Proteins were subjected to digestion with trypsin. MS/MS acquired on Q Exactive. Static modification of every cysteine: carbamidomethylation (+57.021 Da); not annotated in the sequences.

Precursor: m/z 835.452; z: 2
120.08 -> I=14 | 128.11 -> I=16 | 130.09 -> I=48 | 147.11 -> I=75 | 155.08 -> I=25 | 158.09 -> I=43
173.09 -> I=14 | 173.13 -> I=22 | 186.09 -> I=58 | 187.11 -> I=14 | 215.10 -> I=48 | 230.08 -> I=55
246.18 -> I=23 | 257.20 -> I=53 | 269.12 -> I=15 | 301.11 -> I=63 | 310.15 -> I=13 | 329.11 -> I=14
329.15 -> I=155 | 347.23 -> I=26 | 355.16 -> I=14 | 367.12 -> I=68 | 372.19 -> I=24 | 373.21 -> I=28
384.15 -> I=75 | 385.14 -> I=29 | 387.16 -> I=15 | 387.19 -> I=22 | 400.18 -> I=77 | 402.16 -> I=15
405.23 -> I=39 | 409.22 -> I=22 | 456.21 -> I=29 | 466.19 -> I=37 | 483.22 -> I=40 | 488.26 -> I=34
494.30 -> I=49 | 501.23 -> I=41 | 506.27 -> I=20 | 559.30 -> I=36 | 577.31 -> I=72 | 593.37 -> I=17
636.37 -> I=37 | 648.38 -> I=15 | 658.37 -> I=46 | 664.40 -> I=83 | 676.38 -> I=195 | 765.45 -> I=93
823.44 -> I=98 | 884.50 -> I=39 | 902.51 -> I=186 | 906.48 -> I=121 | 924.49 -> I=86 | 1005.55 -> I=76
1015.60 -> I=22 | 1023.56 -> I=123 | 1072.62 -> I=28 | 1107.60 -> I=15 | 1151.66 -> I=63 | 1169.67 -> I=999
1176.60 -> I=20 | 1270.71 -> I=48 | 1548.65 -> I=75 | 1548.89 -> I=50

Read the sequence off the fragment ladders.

The precursor appears at m/z 835.452 with charge 2+; its neutral mass is 1668.889 Da.

y series read C-terminus first; origin at water plus a proton (19.018):
y1 147.11: +128.09 = K
y2 246.18: +99.07 = V
y3 347.23: +101.05 = T
y4 494.30: +147.07 = F
y5 593.37: +99.07 = V
y6 664.40: +71.03 = A
y7 765.45: +101.05 = T
y8 902.51: +137.06 = H
y9 1015.60: +113.09 = L/I
y10 1072.62: +57.02 = G
y11 1169.67: +97.05 = P
y12 1270.71: +101.04 = T
Remaining mass between the last y ion and MH+: 399.19 = an unread stretch

From a start of one proton (1.007), the b ions read from the N-terminal end:
b2 215.10: +214.09 = a gap that could be D + V
b3 329.15: +114.05 = N
b4 400.18: +71.03 = A
b5 501.23: +101.05 = T
b ion 1176.60: +675.37 = an unread stretch

From these steps alone: <gap 214.09>NATPGLHTAVFTVK. L = Leu or Ile.

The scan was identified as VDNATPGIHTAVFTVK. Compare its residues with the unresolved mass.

The gap of 214.09 is VD, calculated 214.095.
Its calculated mass is 1668.884 Da, and the precursor gives 1668.889.

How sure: 0.99
Peaks accounted for:
y11: 1169.67
y8: 902.51
b3: 329.15
y7: 765.45
y6: 664.40
b4: 400.18
y1: 147.11
int. PGIHTA: 577.31
int. DNA: 301.11
y11-H2O: 1151.66
int. NA: 186.09
int. DN: 230.08
y4: 494.30
b2: 215.10
y1-NH3: 130.09
y12: 1270.71
int. NA-CO: 158.09
b5: 501.23
b5-H2O: 483.22
y8-H2O: 884.50
int. PGIH: 405.23
y10: 1072.62
y3: 347.23
int. PG: 155.08
a4: 372.19
y2: 246.18
int. GIHT: 409.22
y9: 1015.60
int. PGIHT: 506.27
b12: 1176.60
y5: 593.37
int. DNAT: 402.16
a2: 187.11
imm(F): 120.08
int. AT: 173.09
int. HTA: 310.15